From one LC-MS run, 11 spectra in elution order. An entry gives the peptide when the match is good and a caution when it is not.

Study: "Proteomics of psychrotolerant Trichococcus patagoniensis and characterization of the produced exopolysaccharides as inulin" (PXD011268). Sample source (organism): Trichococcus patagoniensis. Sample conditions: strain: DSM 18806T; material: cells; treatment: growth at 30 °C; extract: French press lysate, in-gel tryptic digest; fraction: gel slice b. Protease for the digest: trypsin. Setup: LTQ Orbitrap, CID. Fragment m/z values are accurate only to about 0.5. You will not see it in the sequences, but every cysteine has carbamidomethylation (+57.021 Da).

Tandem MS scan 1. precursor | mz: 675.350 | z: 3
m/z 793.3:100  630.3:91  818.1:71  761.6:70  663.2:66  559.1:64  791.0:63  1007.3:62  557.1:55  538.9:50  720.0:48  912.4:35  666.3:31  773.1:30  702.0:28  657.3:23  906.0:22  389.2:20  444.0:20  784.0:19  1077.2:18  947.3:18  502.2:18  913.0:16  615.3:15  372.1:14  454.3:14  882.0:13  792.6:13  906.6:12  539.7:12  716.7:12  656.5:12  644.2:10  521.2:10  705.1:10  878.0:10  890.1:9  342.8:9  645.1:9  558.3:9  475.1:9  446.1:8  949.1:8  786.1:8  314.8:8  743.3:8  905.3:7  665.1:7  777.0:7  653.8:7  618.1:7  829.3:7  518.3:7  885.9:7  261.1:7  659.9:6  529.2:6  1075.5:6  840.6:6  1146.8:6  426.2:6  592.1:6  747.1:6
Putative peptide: YTQQAASQAQGFQIIQNK
Chance of being right: 0.90
Theoretical neutral mass: 2023.0123 Da
Assignments:
261.1,y2
372.1,y6(2+) or y3-17
389.2,y3
475.1,b9(2+)
502.2,y4
521.2,b4
592.1,b5
615.3,y5
663.2,b6
705.1,b13(2+)
716.7,y13(2+)
743.3,y6
761.6,b14(2+)
818.1,b15(2+)
947.3,y8
1075.5,y9
1146.8,y10

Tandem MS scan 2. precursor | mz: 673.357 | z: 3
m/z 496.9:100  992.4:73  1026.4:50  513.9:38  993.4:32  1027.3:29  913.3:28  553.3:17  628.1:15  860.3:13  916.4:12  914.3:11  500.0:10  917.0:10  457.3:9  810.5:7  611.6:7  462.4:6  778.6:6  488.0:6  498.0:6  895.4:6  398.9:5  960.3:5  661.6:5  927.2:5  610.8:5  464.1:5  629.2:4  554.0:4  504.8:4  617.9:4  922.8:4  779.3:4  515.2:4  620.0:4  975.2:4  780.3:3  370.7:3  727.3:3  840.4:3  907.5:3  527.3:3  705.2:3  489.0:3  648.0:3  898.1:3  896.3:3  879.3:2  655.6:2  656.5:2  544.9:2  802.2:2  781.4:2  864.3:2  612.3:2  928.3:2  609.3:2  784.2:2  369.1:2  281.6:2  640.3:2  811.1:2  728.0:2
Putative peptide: VSIVKEQELPDGNFSTVR
Chance of being right: 0.99
Theoretical neutral mass: 2017.0480 Da
Assignments:
457.3,b8(2+)
496.9,y9(2+)
513.9,b9(2+)
527.3,b5
553.3,y10(2+) or b10-18(2+)
617.9,y11(2+)
810.5,y14(2+)
860.3,y15(2+)
913.3,b8
914.3,b8 M+1
916.4,y16(2+)
992.4,y9
993.4,y9 M+1
1026.4,b9
1027.3,b9 M+1

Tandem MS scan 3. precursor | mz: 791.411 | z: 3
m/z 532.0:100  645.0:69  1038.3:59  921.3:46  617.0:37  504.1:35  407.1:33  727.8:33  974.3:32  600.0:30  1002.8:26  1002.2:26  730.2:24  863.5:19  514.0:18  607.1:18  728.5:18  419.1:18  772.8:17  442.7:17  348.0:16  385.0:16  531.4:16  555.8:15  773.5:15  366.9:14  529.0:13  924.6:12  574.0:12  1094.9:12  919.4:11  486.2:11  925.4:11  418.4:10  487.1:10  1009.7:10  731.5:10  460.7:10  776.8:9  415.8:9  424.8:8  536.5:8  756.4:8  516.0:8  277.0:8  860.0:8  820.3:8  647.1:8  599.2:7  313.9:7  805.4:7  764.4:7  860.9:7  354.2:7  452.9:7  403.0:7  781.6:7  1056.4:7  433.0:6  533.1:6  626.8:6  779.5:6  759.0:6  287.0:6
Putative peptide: LAIAYDSALPQNEVPEQTEKR
Chance of being right: 0.90
Theoretical neutral mass: 2371.2020 Da
Assignments:
727.8,y12(2+)
730.2,y19(3+)
805.4,b8
863.5,y15(2+)
921.3,y16(2+)
1002.8,y17(2+)
1038.3,y18(2+)
1094.9,y19(2+)

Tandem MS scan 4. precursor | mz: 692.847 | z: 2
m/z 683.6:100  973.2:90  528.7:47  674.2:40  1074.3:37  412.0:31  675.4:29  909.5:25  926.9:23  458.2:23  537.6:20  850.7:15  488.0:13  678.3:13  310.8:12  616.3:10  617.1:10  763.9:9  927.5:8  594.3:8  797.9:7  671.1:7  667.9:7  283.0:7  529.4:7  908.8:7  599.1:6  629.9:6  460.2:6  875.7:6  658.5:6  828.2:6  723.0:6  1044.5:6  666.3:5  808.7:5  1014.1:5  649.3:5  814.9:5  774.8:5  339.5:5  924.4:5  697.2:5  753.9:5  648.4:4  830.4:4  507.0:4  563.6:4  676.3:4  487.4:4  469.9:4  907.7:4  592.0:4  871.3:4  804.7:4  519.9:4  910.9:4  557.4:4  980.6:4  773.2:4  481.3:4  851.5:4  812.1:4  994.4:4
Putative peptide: FYTPDGFVPVDK
Chance of being right: 0.85
Theoretical neutral mass: 1383.6711 Da
Assignments:
283.0,a2
310.8,b2
412.0,b3
458.2,y4
528.7,y10-18(2+)
537.6,y10(2+)
683.6,prec-18(2+)
828.2,b7
973.2,y9
1074.3,y10

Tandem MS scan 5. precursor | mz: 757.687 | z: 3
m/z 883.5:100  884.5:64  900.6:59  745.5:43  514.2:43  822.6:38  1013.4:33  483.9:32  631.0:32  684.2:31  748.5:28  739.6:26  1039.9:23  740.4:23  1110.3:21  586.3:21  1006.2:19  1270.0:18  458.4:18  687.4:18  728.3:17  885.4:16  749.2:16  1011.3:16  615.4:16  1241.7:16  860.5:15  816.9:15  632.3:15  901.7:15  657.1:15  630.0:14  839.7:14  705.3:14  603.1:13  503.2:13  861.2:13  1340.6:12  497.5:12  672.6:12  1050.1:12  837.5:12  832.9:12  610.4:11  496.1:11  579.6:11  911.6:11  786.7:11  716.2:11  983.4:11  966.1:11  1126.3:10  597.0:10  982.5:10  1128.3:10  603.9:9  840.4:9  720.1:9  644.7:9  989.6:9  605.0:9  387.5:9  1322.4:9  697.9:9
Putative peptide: GPSM[Oxidation]DIVTACASATNSIGEAFR
Chance of being right: 0.60
Assignments:
716.2,b7
728.3,y14(2+)

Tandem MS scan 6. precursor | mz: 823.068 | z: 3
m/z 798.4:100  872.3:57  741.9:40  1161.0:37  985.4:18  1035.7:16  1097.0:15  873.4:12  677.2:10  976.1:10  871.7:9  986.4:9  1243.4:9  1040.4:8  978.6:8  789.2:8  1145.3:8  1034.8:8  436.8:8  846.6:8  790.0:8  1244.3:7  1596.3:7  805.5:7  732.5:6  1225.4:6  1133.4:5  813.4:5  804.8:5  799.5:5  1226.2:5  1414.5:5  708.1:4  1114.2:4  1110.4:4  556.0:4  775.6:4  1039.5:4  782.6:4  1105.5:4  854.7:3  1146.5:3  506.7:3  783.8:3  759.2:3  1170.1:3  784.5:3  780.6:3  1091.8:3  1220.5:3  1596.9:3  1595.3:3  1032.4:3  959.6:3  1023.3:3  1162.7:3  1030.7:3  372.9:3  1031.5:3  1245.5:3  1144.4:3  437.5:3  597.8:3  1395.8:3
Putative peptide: RFGIECTFVDQELPEEEIQK
Chance of being right: 0.99
Theoretical neutral mass: 2466.1737 Da
Assignments:
436.8,y7(2+)
677.2,b11(2+)
741.9,b12(2+)
775.6,y6
789.2,b13-18(2+)
798.4,b13(2+)
872.3,y7
873.4,y7 M+1
976.1,b16(2+)
985.4,y8
986.4,y8 M+1
1040.4,b17(2+)
1097.0,b18(2+)
1110.4,b9
1161.0,b19(2+)
1225.4,b10

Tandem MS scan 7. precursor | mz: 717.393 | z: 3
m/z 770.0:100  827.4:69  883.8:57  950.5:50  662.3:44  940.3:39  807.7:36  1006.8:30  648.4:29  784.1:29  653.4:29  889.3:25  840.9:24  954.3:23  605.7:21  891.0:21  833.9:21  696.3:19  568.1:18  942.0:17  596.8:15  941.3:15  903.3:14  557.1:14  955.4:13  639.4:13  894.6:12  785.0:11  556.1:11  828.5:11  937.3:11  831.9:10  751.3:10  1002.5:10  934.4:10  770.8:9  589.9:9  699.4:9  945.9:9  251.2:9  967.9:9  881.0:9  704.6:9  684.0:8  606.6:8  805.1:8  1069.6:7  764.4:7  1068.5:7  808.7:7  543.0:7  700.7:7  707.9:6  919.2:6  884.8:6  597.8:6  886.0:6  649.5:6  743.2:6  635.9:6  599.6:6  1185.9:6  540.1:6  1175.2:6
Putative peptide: HLEDKSIMQQIIPEDLLK
Chance of being right: 0.99
Theoretical neutral mass: 2149.1453 Da
Assignments:
251.2,b2
589.9,y10-18(2+)
596.8,b10-18(2+)
605.7,b10(2+)
653.4,b11-18(2+)
662.3,b11(2+)
696.3,y6-18
764.4,y13(2+)
805.1,b7-18
827.4,y7
831.9,b14(2+)
889.3,b15(2+)
940.3,y8
941.3,y8 M+1
945.9,b16(2+)
950.5,y16(2+)
954.3,b8
955.4,b8 M+1
1002.5,b17(2+)
1006.8,y17(2+)
1068.5,y9

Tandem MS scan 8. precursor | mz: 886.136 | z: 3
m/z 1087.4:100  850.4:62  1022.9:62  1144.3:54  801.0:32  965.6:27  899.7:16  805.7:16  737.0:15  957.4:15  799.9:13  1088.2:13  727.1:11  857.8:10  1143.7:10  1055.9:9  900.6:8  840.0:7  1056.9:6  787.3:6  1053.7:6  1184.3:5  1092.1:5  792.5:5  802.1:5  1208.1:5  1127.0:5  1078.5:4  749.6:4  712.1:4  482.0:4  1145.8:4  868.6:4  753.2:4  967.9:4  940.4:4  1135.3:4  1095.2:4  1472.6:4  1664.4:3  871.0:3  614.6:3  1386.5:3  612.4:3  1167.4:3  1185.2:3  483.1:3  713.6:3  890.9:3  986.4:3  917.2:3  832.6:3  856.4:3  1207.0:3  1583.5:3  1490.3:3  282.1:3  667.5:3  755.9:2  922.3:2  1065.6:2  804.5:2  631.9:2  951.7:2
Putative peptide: AGLQIEDMVVQPLAISSVAMNKGER
Chance of being right: 0.99
Theoretical neutral mass: 2655.3724 Da
Assignments:
612.4,b6
631.9,y12(2+)
727.1,b7
737.0,y14(2+)
787.3,y7-18
799.9,y22-18(3+)
801.0,y15(2+)
805.7,y22(3+)
850.4,y16(2+)
899.7,y17(2+)
940.4,b9-17
957.4,b9
965.6,y18(2+)
1022.9,y19(2+)
1078.5,y10
1087.4,y20(2+)
1144.3,y21(2+)
1208.1,y22(2+)
1472.6,y14

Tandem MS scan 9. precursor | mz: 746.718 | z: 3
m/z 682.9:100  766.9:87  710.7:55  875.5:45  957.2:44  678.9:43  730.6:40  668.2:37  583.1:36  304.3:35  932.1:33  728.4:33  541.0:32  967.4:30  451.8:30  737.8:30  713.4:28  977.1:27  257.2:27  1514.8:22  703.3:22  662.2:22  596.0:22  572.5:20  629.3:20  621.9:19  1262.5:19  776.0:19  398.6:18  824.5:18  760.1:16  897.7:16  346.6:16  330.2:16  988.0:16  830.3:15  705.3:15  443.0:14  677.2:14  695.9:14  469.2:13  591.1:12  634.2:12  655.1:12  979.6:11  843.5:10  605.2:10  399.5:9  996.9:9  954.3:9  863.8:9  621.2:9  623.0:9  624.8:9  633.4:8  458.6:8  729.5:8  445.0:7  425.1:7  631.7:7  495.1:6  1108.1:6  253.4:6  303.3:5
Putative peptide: DFILTTSPSMDILVSSNLER
Chance of being right: 0.90
Theoretical neutral mass: 2237.1249 Da
Assignments:
304.3,y2
596.0,b11-18(2+)
605.2,b11(2+)
705.3,y6
730.6,y13(2+)
875.5,b8 or y16(2+)
932.1,y17(2+)
979.6,y18-18(2+)

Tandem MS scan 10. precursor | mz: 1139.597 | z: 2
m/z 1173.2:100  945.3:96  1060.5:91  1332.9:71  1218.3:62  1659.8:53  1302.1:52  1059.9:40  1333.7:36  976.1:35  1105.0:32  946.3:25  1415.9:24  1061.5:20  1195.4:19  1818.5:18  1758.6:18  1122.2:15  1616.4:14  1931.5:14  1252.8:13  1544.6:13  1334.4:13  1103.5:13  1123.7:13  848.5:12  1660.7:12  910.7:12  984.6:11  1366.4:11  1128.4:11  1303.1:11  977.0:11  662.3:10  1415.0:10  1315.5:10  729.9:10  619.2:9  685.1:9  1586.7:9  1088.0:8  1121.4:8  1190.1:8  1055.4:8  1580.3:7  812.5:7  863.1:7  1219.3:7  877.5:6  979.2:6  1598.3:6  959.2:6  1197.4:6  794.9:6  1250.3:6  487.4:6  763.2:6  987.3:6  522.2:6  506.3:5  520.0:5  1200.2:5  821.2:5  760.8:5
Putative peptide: YQDIVDELEIDPSVMAIISK
Chance of being right: 0.90
Theoretical neutral mass: 2277.1450 Da
Assignments:
520.0,b4
619.2,b5
662.3,y6
821.2,y15-18(2+)
863.1,b7
945.3,y9
946.3,y9 M+1
959.2,b8-17
976.1,b8
977.0,b8 M+1
1060.5,y10
1061.5,y10 M+1
1088.0,b9-17
1200.2,b10-18
1218.3,b10
1219.3,b10 M+1
1315.5,b11-18
1544.6,y14
1598.3,b14-18
1616.4,b14
1659.8,y15
1660.7,y15 M+1
1758.6,y16
1818.5,b16
1931.5,b17

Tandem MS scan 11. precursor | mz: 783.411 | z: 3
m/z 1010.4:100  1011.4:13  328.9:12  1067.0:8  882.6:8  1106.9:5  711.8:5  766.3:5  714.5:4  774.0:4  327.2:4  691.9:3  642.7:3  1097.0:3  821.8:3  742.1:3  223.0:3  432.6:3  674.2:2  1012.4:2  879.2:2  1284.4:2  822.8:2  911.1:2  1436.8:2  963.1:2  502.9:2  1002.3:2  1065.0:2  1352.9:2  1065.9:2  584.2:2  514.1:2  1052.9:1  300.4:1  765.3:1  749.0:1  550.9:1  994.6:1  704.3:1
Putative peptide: TNIPFMFNVITHPIFVSGDAK
Chance of being right: 0.90
Theoretical neutral mass: 2347.2035 Da
Assignments:
328.9,b3
642.7,y12(2+)
674.2,y18(3+)
704.3,b6
711.8,y19(3+)
1010.4,y18(2+)
1067.0,y19(2+)
1284.4,y12